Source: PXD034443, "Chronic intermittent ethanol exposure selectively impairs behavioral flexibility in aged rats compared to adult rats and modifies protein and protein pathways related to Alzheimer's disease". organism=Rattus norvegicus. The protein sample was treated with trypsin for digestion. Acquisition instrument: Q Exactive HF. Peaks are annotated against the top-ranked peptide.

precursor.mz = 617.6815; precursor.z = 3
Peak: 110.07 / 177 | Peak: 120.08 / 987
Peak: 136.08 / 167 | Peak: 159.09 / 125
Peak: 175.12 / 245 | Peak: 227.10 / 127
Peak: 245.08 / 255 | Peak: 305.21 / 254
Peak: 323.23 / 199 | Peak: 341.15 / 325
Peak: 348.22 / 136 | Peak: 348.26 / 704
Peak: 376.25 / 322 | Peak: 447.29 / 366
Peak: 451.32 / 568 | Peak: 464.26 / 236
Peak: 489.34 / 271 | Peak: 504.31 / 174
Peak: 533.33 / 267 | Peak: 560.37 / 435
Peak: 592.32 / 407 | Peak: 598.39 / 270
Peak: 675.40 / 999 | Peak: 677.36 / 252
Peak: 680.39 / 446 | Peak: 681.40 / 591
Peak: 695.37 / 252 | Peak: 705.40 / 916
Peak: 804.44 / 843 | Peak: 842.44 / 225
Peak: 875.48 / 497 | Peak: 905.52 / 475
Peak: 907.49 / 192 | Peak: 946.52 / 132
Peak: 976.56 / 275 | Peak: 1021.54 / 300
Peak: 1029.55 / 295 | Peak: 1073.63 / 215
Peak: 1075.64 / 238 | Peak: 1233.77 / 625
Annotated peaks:
mz,ion
175.12,y1 +R
464.26,y4 +AAF
592.32,y5 +Q
705.40,y6 +L
905.52,y8 +TV
976.56,y9 +A
376.25,b1 +[TMTpro]-A
447.29,b2 +A
560.37,b3 +L
675.40,b4 +D
804.44,b5 +E
875.48,b6 +A
946.52,b7 +A
1029.55,b8-H2O
348.26,a1
245.08,internal DE
120.08,immonium F
305.21,whole tag
Shortlist:
* [TMTpro]-AALDEAATVLQAAFR, near certain, 99%
Molecular formula: C76[13C]7H136N20[15N]2O25
Mass error: +0.2 ppm
Intensity explained: 58%
Bonds covered: 11 of 14
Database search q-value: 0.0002
Source protein: IQ motif containing E (Iqce, A0ABK0M2F5)
Residues: 680-694
Organism: Rattus norvegicus
Neutral mass: 1850.023 Da
Residues whose order the peaks leave open: T8-V9, A12-F14